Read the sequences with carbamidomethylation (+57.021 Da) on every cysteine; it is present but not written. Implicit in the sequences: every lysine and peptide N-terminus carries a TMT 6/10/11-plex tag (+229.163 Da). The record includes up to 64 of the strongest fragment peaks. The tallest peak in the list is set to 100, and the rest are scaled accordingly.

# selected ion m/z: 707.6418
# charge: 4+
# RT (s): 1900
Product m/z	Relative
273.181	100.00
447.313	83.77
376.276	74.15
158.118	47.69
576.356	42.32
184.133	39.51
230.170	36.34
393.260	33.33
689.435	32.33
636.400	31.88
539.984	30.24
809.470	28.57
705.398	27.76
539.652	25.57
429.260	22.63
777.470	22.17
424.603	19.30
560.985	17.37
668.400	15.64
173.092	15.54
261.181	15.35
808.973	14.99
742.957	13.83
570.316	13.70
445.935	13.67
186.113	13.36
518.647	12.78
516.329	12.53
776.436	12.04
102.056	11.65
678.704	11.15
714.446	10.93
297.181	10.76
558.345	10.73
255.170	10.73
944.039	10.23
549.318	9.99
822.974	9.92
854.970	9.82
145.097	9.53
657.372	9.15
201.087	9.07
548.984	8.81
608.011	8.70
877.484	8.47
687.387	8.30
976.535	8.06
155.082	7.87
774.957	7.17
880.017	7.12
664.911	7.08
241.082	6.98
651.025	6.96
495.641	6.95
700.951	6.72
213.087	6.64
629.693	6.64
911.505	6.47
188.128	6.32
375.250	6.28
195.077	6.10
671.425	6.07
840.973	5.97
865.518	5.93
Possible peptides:
#1 KKM[Oxidation]EDGVGCLETAEEAK (confidence 0.99)
Modified residues: oxidation on M3
Intensity explained: 34%
Bond coverage: 10 of 16
Species: Mus musculus
Precursor neutral mass: 2826.538 Da
Stretches of unproven order: K1-D5, G6-G8
Peak assignments:
y1 376.276
y2 447.313
y3 576.356
y4 705.398
y5 776.436
y6 877.484
b5^2 668.400
b5^3 445.935
b8^2 774.957
b9^2 854.970
b9^3 570.316
b10^2 911.505
b10^3 608.011
b11^3 651.025
y3-H2O 558.345
y4-H2O 687.387
imm(E) 102.056
intact tag 230.170

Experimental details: The origin of the sample is Mus musculus. The sample: strain: C57BL/6 background; material: tibialis anterior muscle; health: mixed: healthy and Duchenne muscular dystrophy models; time: 16 weeks of age; multiplexed genotypes: wild type, mdx, mdx52 (3 mice each); fraction: IEF fraction 61. Enzymatic digestion was performed using trypsin. Fragmentation by HCD; spectra measured on Q Exactive.